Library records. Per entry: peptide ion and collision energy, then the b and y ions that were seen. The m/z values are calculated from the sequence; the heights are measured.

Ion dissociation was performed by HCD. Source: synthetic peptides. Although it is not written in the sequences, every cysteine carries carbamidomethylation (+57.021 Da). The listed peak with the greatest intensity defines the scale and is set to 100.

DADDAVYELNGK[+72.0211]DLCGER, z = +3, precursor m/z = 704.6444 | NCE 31
(175.119, 100.0) "y(1)"
(181.095, 2.1) "y(3)^2+"
(187.071, 38.4) "b(2)"
(302.098, 31.9) "b(3)"
(304.162, 34.1) "y(2)"
(361.183, 10.5) "y(3)"
(417.125, 2.7) "b(4)"
(488.162, 38.7) "b(5)"
(503.735, 14.0) "y(8)^2+"
(521.214, 2.0) "y(4)"
(587.231, 11.3) "b(6)"
(617.298, 6.4) "y(10)^2+"
(681.820, 4.7) "y(11)^2+"
(879.337, 2.2) "b(8)"
(904.886, 8.5) "b(16)^2+"
(905.917, 7.6) "y(15)^2+"
(949.441, 0.7) "y(7)"
(1006.462, 6.7) "y(8)"
(1120.505, 3.6) "y(9)"
(1525.695, 2.6) "y(12)"

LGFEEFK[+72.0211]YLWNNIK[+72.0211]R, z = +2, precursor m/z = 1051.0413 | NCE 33
(171.113, 8.0) "b(2)"
(175.119, 40.6) "y(1)"
(318.181, 11.2) "b(3)"
(375.235, 16.5) "y(2)"
(447.224, 9.7) "b(4)"
(488.319, 7.6) "y(3)"
(576.266, 4.8) "b(5)"
(602.362, 15.4) "y(4)"
(716.405, 42.6) "y(5)"
(723.335, 5.1) "b(6)"
(902.484, 78.1) "y(6)"
(1015.568, 67.1) "y(7)"
(1178.632, 100.0) "y(8)"
(1378.748, 49.2) "y(9)"
(1525.816, 33.8) "y(10)"
(1654.859, 15.1) "y(11)"

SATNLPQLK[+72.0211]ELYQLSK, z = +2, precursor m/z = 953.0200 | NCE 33
(147.113, 26.4) "y(1)"
(159.076, 18.8) "b(2)"
(234.145, 18.6) "y(2)"
(260.124, 10.7) "b(3)"
(347.229, 13.2) "y(3)"
(374.167, 23.7) "b(4)"
(475.287, 11.4) "y(4)"
(487.251, 37.7) "b(5)"
(638.351, 20.2) "y(5)"
(709.898, 24.7) "y(11)^2+"
(751.435, 16.1) "y(6)"
(880.477, 19.1) "y(7)"
(1080.594, 19.8) "y(8)"
(1193.678, 21.2) "y(9)"
(1321.736, 4.2) "y(10)"
(1418.789, 100.0) "y(11)"
(1531.873, 3.9) "y(12)"

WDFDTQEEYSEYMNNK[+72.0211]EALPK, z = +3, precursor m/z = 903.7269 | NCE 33
(147.113, 29.5) "y(1)"
(244.166, 100.0) "y(2)"
(302.114, 15.7) "b(2)"
(357.250, 16.4) "y(3)"
(428.287, 13.7) "y(4)"
(557.329, 11.5) "y(5)"
(564.209, 5.9) "b(4)"
(757.445, 10.8) "y(6)"
(793.315, 5.3) "b(6)"
(871.488, 11.6) "y(7)"
(922.358, 8.7) "b(7)"
(985.531, 40.1) "y(8)"
(1051.400, 14.0) "b(8)"
(1116.572, 15.9) "y(9)"
(1214.464, 5.8) "b(9)"
(1279.635, 13.3) "y(10)"
(1495.710, 6.9) "y(12)"

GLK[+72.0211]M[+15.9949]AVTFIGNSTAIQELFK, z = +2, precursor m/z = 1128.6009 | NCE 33
(147.113, 12.7) "y(1)"
(171.113, 5.4) "b(2)"
(294.181, 22.1) "y(2)"
(371.229, 75.8) "b(3)"
(407.265, 15.6) "y(3)"
(518.264, 36.3) "b(4)"
(536.308, 25.7) "y(4)"
(589.301, 37.0) "b(5)"
(664.366, 54.0) "y(5)"
(688.370, 17.0) "b(6)"
(777.451, 28.3) "y(6)"
(789.417, 5.3) "b(7)"
(848.488, 20.5) "y(7)"
(936.486, 5.6) "b(8)"
(949.535, 13.6) "y(8)"
(1036.567, 16.9) "y(9)"
(1150.610, 19.2) "y(10)"
(1207.632, 100.0) "y(11)"
(1320.716, 45.8) "y(12)"
(1467.784, 39.4) "y(13)"
(1568.832, 68.6) "y(14)"
(1667.900, 13.9) "y(15)"
(1738.937, 9.5) "y(16)"
(1885.973, 3.9) "y(17)"

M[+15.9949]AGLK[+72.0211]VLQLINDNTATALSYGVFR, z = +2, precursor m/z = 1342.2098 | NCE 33
(175.119, 9.6) "y(1)"
(219.080, 38.3) "b(2)"
(276.101, 33.6) "b(3)"
(322.187, 17.0) "y(2)"
(389.185, 36.7) "b(4)"
(478.277, 23.3) "y(4)"
(589.301, 43.8) "b(5)"
(641.341, 19.3) "y(5)"
(688.370, 31.5) "b(6)"
(728.373, 44.4) "y(6)"
(801.454, 20.8) "b(7)"
(841.457, 27.3) "y(7)"
(912.494, 25.4) "y(8)"
(929.512, 10.3) "b(8)"
(1013.541, 24.2) "y(9)"
(1042.597, 12.1) "b(9)"
(1084.579, 20.8) "y(10)"
(1185.626, 13.8) "y(11)"
(1299.669, 45.5) "y(12)"
(1414.696, 31.1) "y(13)"
(1528.739, 100.0) "y(14)"
(1641.823, 68.7) "y(15)"
(1754.907, 49.0) "y(16)"
(1882.966, 29.2) "y(17)"
(1996.050, 32.3) "y(18)"

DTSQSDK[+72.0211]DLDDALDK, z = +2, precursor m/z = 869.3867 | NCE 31
(147.113, 34.5) "y(1)"
(217.082, 83.1) "b(2)"
(262.140, 71.2) "y(2)"
(304.114, 8.1) "b(3)"
(375.224, 27.4) "y(3)"
(432.173, 8.5) "b(4)"
(446.261, 45.6) "y(4)"
(519.205, 11.0) "b(5)"
(552.775, 16.7) "y(9)^2+"
(561.288, 35.2) "y(5)"
(610.288, 2.0) "y(10)^2+"
(634.231, 3.4) "b(6)"
(676.315, 60.4) "y(6)"
(717.833, 6.6) "y(12)^2+"
(761.349, 2.9) "y(13)^2+"
(789.399, 43.9) "y(7)"
(811.873, 1.3) "y(14)^2+"
(834.348, 3.4) "b(7)"
(904.426, 72.7) "y(8)"
(949.375, 1.6) "b(8)"
(1104.542, 38.5) "y(9)"
(1219.569, 46.3) "y(10)"
(1292.512, 0.4) "b(11)"
(1306.601, 100.0) "y(11)"
(1434.659, 1.9) "y(12)"
(1521.692, 0.8) "y(13)"

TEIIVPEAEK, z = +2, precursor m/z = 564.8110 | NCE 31
(147.113, 14.3) "y(1)"
(231.098, 100.0) "b(2)"
(276.155, 1.9) "y(2)"
(287.148, 1.4) "y(5)^2+"
(344.182, 14.4) "b(3)"
(347.193, 7.7) "y(3)"
(393.224, 0.2) "y(7)^2+"
(449.766, 0.6) "y(8)^2+"
(457.266, 2.1) "b(4)"
(476.235, 1.8) "y(4)"
(556.334, 0.3) "b(5)"
(573.288, 38.5) "y(5)"
(672.356, 25.9) "y(6)"
(785.440, 16.9) "y(7)"
(898.524, 16.4) "y(8)"
(1027.567, 2.3) "y(9)"

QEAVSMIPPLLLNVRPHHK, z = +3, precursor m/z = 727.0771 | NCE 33
(147.113, 8.6) "y(1)"
(258.108, 12.8) "b(2)"
(284.172, 4.4) "y(2)"
(329.146, 13.7) "b(3)"
(662.404, 8.9) "y(11)^2+"
(710.930, 100.0) "y(12)^2+"
(876.509, 6.4) "y(15)^2+"
(887.496, 9.3) "y(7)"
(1000.580, 7.5) "y(8)"
(1113.664, 4.0) "y(9)"
(1323.801, 11.6) "y(11)"
(1420.854, 27.2) "y(12)"

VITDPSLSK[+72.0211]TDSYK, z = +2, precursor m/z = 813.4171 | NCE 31
(147.113, 29.1) "y(1)"
(213.160, 100.0) "b(2)"
(310.176, 5.0) "y(2)"
(314.207, 7.8) "b(3)"
(397.208, 12.8) "y(3)"
(429.234, 22.4) "b(4)"
(599.304, 60.6) "y(10)^2+"
(613.283, 21.8) "y(5)"
(615.317, 5.1) "b(11)^2+"
(656.817, 3.2) "y(11)^2+"
(707.341, 15.6) "y(12)^2+"
(726.403, 6.4) "b(7)"
(740.364, 23.2) "b(13)^2+"
(900.431, 31.1) "y(7)"
(1013.515, 11.8) "y(8)"
(1100.547, 6.7) "y(9)"
(1197.600, 77.5) "y(10)"
(1312.627, 22.4) "y(11)"
(1413.674, 30.1) "y(12)"

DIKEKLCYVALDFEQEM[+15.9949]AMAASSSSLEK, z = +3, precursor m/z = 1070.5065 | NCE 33
(147.113, 37.0) "y(1)"
(229.118, 44.3) "b(2)"
(357.213, 25.2) "b(3)"
(476.271, 27.7) "y(4)"
(563.304, 30.3) "y(5)"
(650.336, 57.5) "y(6)"
(737.368, 93.6) "y(7)"
(808.405, 100.0) "y(8)"
(879.442, 73.6) "y(9)"
(1595.814, 29.5) "b(13)"